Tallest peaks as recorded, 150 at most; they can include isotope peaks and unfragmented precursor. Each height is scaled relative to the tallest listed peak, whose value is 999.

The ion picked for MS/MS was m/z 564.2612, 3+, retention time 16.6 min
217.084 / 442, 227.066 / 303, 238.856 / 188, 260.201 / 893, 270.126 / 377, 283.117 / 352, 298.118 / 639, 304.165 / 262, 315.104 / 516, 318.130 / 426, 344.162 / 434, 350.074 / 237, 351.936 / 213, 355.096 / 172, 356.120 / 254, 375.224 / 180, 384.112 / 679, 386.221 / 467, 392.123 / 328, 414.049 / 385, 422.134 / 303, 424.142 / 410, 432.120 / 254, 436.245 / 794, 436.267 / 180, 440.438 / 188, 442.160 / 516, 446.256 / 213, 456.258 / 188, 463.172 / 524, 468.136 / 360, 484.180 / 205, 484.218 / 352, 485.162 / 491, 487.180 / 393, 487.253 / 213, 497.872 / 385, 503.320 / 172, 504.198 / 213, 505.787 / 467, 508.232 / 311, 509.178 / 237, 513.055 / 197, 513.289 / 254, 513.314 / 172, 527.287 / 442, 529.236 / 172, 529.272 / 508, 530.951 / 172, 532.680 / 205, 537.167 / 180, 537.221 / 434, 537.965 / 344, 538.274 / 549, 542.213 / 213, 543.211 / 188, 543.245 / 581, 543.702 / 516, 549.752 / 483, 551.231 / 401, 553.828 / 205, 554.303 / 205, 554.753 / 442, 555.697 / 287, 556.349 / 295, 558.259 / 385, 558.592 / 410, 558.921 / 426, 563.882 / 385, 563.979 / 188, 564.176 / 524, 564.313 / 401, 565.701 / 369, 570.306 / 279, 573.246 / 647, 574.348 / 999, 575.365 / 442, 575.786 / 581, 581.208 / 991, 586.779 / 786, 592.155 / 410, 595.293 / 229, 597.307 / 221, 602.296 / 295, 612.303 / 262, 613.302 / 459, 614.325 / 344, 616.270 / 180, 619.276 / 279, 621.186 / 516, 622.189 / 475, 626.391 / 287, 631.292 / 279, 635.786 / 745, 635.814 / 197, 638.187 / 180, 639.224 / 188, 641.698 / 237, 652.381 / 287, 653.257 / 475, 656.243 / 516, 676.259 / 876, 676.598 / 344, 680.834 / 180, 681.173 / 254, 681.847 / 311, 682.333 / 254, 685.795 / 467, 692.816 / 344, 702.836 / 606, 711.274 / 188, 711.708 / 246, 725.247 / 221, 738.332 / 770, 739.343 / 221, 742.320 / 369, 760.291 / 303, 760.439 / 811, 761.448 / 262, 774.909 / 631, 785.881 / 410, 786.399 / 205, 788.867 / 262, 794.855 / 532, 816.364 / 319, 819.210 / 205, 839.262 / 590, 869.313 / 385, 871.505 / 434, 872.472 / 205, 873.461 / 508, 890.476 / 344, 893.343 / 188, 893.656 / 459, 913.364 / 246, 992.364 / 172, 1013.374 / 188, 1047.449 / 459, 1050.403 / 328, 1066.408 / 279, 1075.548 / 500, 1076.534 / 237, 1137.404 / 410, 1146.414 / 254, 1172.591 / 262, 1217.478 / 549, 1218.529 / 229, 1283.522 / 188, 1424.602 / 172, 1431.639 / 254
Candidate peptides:
1. NTDGNNGEEWAKDLK - confident
PTMs: none
Theoretical neutral mass: 1689.7594 Da
Explained intensity: 18%
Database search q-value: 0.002
Precursor neutral mass: 1689.762 Da
Residues whose order the peaks leave open: G4-N5, G7-E9, L14-K15
Explained peaks: 574.348 -> y5; 260.201 -> y2; 760.439 -> y6; 436.245 -> y7-H2O 2+; 586.779 -> y10-NH3 2+; 738.332 -> y13 2+; 538.274 -> y9 2+; 529.272 -> y9-H2O 2+; 1075.548 -> y9; 485.162 -> b5-NH3; 558.921 -> precursor-H2O 3+ M+2; 558.592 -> precursor-H2O 3+ M+1; 558.259 -> precursor-H2O 3+; 556.349 -> y5-H2O; 761.448 -> y6 M+1; 788.867 -> y14 2+; 595.293 -> y10 2+; 484.180 -> b5-H2O; 375.224 -> y3; 680.834 -> y12 2+; 503.320 -> y4

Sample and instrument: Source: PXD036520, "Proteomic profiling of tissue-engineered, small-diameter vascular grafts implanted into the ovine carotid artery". Species sampled: Ovis aries. The proteins were cleaved with trypsin. Spectra from timsTOF Pro.